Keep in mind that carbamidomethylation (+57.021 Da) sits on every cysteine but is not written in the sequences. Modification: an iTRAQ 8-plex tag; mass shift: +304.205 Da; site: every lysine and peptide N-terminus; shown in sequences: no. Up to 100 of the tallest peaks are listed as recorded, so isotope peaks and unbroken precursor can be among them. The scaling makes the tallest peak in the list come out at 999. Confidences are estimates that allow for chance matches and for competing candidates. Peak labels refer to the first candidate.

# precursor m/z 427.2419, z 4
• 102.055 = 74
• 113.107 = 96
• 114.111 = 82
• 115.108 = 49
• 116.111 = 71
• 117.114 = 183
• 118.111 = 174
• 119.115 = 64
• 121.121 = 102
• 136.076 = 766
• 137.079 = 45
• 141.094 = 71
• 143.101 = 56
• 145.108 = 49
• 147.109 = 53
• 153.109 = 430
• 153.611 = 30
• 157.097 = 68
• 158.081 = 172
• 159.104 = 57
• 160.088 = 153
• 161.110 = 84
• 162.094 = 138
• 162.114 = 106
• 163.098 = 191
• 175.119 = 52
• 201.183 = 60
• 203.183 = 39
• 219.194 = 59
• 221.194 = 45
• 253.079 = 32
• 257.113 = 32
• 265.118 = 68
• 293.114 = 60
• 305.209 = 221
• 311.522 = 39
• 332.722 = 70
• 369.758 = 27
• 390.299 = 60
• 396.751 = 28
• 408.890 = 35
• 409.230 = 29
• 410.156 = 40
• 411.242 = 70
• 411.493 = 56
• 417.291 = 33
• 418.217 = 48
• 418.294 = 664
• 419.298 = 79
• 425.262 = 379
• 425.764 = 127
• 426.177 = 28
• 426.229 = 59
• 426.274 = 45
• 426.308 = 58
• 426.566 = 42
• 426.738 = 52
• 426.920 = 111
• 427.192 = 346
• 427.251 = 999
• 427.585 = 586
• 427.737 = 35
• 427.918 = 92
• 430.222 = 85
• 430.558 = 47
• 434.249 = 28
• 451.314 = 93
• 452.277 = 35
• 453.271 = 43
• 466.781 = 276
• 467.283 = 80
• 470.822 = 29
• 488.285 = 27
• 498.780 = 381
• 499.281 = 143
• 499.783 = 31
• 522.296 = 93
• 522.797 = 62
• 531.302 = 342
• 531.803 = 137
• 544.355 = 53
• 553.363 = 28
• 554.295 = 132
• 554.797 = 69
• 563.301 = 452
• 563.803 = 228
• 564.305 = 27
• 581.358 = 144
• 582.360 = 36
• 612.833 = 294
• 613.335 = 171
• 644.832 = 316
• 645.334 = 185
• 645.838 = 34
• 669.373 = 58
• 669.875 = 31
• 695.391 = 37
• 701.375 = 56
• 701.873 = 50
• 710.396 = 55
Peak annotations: 102.055 is imm(E) | 113.107 is reporter ion | 114.111 is reporter ion | 115.108 is reporter ion | 116.111 is reporter ion | 117.114 is reporter ion | 118.111 is reporter ion | 119.115 is reporter ion | 121.121 is reporter ion | 136.076 is imm(Y) | 137.079 is imm(Y) isotope | 175.119 is y1 | 265.118 is YE-CO internal | 293.114 is YE internal | 305.209 is intact tag | 332.722 is y3 2+ | 390.299 is a1 | 396.751 is y4 2+ | 411.242 is p-CH4SO 4+ | 411.493 is p-CH4SO 4+ isotope | 418.294 is b1 | 419.298 is b1 isotope | 425.262 is y5 2+ | 425.764 is y5 2+ isotope | 430.222 is y8 3+ | 430.558 is y8 3+ isotope | 466.781 is y6-CH4SO 2+ | 467.283 is y6-CH4SO 2+ isotope | 498.780 is y6 2+ | 499.281 is y6 2+ isotope | 499.783 is y6 2+ 2nd isotope | 531.302 is y7-CH4SO 2+ | 531.803 is y7-CH4SO 2+ isotope | 553.363 is a2 | 554.295 is y7-H2O 2+ | 554.797 is y7-H2O 2+ isotope | 563.301 is y7 2+ | 563.803 is y7 2+ isotope | 564.305 is y7 2+ 2nd isotope | 581.358 is b2 | 582.360 is b2 isotope | 612.833 is y8-CH4SO 2+ | 613.335 is y8-CH4SO 2+ isotope | 644.832 is y8 2+ | 645.334 is y8 2+ isotope | 645.838 is y8 2+ 2nd isotope | 710.396 is b3
Peptide call: LYEM(+15.99)GQGKR (prob. 99%)
Chemical formula: C60[13C]14H124N20[15N]2O21S | Explained intensity: 58% | Cleavages seen: 7 of 8 | Source protein: Annexin (PHATR_44109, B5Y5D4) | Location: 189-197 | Measured neutral mass: 1704.938 Da | Order not fixed by the main ion series: G7-K8

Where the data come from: Sample origin: Phaeodactylum tricornutum. Sample conditions: material: cells. Protease for the digest: trypsin. Spectrometer: LTQ Orbitrap Velos.